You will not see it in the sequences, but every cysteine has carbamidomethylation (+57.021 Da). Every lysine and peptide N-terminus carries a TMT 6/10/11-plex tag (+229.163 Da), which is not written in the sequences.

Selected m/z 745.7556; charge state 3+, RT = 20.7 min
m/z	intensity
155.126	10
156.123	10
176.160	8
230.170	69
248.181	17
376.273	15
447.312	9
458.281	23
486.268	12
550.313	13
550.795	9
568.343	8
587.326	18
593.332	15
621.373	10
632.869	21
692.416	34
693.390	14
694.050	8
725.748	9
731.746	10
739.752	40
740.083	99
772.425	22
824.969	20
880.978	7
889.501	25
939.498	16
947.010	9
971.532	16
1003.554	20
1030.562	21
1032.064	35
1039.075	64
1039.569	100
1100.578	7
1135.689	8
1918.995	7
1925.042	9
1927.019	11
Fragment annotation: none made
Peptide matches: no peptide assigned
Observed mass: 2234.245 Da

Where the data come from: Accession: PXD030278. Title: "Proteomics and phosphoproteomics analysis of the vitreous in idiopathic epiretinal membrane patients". The sample was taken from Homo sapiens. Conditions of this sample: material: vitreous humor. The protease used was trypsin. Spectra were acquired by HCD fragmentation; the instrument was Orbitrap Exploris 480.